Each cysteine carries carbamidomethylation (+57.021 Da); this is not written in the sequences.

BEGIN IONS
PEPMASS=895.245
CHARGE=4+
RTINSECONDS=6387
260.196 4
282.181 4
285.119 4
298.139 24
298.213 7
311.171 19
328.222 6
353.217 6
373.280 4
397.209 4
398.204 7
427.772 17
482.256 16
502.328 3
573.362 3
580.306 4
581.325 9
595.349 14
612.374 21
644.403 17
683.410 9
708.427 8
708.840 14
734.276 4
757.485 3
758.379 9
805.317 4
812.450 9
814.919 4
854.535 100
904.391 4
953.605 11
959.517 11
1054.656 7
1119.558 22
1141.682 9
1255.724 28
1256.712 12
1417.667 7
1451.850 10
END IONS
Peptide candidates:
- TLIQGVAEFCPEAVIAIISNPVNSTVPIAAEILK (prob. 99%)
Mods: only the fixed ones | Monoisotopic mass: 3576.9477 Da | Explained intensity: 80% | Backbone bonds with an ion: 18 of 33 | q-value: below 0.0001 | Protein's organism: Phaeodactylum tricornutum
Fragment matches:
* 260.20 = y2
* 373.28 = y3
* 502.33 = y4
* 573.36 = y5
* 644.40 = y6
* 757.49 = y7
* 854.54 = y8
* 427.77 = y8++
* 953.61 = y9
* 1054.66 = y10
* 1141.68 = y11
* 1255.72 = y12
* 1451.85 = y14
* 328.22 = b3
* 612.37 = b6
* 683.41 = b7
* 812.45 = b8
* 959.52 = b9
* 1119.56 = b10
* 595.35 = b6-NH3
* 282.18 = int PIA
* 298.14 = int PEA
* 298.21 = int IAI
* 311.17 = int NPV
* 353.22 = int PIAA
* 397.21 = int PEAV
* 398.20 = int SNPV

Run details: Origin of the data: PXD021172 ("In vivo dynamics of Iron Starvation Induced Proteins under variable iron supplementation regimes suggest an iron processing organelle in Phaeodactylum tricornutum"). The biological source of the sample is Phaeodactylum tricornutum. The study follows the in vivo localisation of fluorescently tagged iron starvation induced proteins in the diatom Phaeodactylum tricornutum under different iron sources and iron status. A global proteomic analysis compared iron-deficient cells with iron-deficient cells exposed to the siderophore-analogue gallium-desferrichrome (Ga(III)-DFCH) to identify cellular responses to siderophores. The sample: material: cells. Cleaved with trypsin. Instrument for these spectra: Q Exactive Plus.